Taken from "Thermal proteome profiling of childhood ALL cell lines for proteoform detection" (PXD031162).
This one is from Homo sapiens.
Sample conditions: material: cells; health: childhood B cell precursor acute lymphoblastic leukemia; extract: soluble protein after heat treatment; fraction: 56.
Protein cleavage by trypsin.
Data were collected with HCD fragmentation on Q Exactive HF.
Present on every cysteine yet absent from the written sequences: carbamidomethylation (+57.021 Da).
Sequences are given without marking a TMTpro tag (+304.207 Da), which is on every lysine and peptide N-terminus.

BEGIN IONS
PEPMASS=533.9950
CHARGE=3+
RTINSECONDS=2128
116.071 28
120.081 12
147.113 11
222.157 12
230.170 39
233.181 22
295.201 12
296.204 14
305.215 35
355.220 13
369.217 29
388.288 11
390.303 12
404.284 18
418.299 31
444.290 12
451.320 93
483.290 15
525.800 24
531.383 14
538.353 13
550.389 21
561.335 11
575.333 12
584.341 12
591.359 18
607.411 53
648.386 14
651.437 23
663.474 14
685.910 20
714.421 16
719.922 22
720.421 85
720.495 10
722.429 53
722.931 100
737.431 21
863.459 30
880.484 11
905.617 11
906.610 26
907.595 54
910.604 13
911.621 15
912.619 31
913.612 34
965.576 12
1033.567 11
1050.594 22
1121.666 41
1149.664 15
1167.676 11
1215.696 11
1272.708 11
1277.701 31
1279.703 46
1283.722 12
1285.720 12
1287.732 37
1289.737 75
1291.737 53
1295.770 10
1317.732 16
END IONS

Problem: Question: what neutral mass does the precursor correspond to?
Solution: 1598.963 Da, from (m/z − 1.00728) × 3.

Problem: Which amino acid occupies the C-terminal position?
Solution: Lysine [K].

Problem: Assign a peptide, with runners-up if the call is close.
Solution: RFEE(me)LGVK (fairly confident, 90%)

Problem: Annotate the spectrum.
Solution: F immonium (120.081), whole tag (305.215), b3++ (369.217), y1+ (451.320), b6++ (525.800), y2+ (550.389), y7-H2O++ (561.335), b7++ (575.333), b2-NH3+ (591.359), y3+ (607.411), y4+ (720.495), b3+ (737.431), b4-NH3+ (863.459), b4+ (880.484), b6-NH3+ (1033.567), b6+ (1050.594), a7+ (1121.666), b7+ (1149.664)

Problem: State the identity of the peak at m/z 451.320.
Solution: You are looking at y1+ at m/z 451.320, which corresponds to the last residue (K), charge 1+.

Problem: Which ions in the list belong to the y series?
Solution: y1, y2, y3 and y4.